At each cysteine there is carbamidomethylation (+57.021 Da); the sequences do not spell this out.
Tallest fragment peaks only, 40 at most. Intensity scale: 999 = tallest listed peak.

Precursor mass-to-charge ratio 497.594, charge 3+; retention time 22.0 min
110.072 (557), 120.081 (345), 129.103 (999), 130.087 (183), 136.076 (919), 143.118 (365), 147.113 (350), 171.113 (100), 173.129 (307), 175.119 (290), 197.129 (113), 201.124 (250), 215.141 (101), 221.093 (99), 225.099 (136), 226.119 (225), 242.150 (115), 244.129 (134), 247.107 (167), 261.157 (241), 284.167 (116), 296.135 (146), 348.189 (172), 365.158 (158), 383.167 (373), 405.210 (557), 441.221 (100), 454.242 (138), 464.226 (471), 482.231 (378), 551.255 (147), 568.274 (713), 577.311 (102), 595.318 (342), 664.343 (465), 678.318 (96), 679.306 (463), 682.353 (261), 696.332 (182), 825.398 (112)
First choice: ASHSVISLQYGSNK
Conf.: 99%
Next best: none
Intensity explained: 77%; Backbone bonds with an ion: 10 of 13; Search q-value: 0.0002; Measured neutral mass: 1489.760 Da; Order not fixed by the main ion series: A1-H3, V5-I6
Peak identities:
- Imm-H, 110.072
- y1-H2O, 129.103
- y1-NH3, 130.087
- Imm-Y, 136.076
- y1, 147.113
- int IS-CO, 173.129
- int IS, 201.124
- int YG, 221.093
- int SH, 225.099
- int LQ, 242.150
- y2-NH3, 244.129
- y2, 261.157
- b3, 296.135
- y3, 348.189
- b4-H2O, 365.158
- b4, 383.167
- y4, 405.210
- b5-H2O, 464.226
- y5, 568.274
- b6-H2O, 577.311
- b6, 595.318
- b7-H2O, 664.343
- y6-H2O, 678.318
- y6-NH3, 679.306
- b7, 682.353
- y6, 696.332

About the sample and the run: enzyme=trypsin. Acquisition instrument: Q Exactive HF.